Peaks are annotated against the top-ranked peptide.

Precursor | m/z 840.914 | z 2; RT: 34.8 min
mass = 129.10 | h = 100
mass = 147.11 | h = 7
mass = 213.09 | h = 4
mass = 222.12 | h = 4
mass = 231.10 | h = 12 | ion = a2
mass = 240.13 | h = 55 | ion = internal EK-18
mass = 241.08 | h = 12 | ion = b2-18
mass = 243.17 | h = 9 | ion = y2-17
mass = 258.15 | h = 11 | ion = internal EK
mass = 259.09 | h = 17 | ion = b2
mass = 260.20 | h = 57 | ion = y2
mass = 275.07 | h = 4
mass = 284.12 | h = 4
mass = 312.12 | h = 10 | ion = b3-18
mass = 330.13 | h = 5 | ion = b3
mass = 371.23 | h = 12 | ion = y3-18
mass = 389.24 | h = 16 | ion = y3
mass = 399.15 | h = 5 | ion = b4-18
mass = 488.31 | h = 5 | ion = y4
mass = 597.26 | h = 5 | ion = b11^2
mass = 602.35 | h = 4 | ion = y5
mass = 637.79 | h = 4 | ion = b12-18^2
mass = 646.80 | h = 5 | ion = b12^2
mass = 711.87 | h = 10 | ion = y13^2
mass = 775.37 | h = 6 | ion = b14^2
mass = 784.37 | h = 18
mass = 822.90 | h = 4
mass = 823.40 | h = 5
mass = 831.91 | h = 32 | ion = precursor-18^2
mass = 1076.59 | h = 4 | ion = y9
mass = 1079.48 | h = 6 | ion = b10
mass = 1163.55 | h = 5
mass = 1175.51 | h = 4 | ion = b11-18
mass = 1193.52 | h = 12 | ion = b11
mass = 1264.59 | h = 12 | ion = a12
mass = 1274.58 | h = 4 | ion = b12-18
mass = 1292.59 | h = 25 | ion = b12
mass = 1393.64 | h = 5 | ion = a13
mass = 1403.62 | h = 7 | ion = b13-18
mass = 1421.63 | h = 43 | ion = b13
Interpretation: EEASSTGRNFNVEKI
Posterior probability: 99%
Modifications: none; Molecular formula: C70H113N21O27; Share of listed intensity explained: 73%; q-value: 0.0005; Observed mass: 1679.813 Da; Residues the ladder does not order: S4-T6, G7-F10

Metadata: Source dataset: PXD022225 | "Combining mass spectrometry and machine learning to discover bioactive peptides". The specimen is from Mus musculus. Peptidome map of seven metabolically active mouse tissues (liver, muscle, ileum, brain, pancreas, epididymal and subcutaneous fat) from four diabetes-research mouse groups: leptin receptor-deficient db/db versus db/+ on C57BL/KS, and C57BL/6J on low-fat versus high-fat diet, with 12 animals per group. The data were used to train a machine learning model that ranks candidate bioactive peptides, some of which were then tested for function. Experimental condition: material: liver; strain: C57BL/KS; genotype: Lepr db/+; health: lean control; time: age 15 weeks. The samples were not digested with a protease. Frag. method: HCD.